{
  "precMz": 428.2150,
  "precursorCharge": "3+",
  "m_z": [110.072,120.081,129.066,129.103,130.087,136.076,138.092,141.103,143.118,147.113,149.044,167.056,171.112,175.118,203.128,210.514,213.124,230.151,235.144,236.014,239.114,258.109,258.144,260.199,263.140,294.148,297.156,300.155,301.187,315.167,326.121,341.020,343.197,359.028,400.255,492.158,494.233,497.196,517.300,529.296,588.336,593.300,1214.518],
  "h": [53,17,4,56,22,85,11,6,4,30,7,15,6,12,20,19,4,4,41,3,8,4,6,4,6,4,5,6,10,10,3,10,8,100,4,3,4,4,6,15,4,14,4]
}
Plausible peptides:
* HTEETPAGELAK (98%)
Modifications: none
Formula: C54H87N15O21
Calculated mass: 1281.6201 Da
Precursor error: +2.4 ppm
Explained intensity: 30%
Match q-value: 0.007
Protein match: Uncharacterized protein YueH (yueH, O32093)
Location: 62-73
Explained peaks: 129.103 y1-H2O | 110.072 imm(H) | 147.113 y1 | 130.087 y1-NH3 | 343.197 y7²⁺ | 239.114 b2 | 300.155 internal GEL | 517.300 y5 | 588.336 y6 | 258.109 internal AGE | 497.196 b4

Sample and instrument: This one is from Bacillus subtilis subsp. subtilis str. 168. Experimental condition: strain: 168. Enzyme used for proteolysis: trypsin. Data were collected on Q Exactive.